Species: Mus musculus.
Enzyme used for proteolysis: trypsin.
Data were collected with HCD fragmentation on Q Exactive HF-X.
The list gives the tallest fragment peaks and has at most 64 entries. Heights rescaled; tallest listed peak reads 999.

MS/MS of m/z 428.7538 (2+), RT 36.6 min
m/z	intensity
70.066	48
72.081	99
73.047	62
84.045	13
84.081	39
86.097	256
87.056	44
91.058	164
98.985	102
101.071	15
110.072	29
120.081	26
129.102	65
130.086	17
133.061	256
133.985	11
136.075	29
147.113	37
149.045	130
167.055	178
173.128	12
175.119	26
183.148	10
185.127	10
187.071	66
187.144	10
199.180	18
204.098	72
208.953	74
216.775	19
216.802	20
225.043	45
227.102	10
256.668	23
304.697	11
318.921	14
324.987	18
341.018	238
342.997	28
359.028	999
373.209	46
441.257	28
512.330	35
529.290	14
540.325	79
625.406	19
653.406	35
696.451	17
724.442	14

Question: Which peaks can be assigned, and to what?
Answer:
m/z 133.061: y_1
m/z 204.098: y_2
m/z 441.257: b_4
m/z 540.325: b_5
m/z 653.406: b_6
m/z 724.442: b_7
m/z 187.071: y_2-NH3
m/z 512.330: a_5
m/z 696.451: a_7
m/z 72.081: V immonium
m/z 86.097: L/I immonium
m/z 87.056: N immonium

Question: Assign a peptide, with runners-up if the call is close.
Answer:
* GRLNVLAN | 0.95

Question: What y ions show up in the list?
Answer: y1 and y2.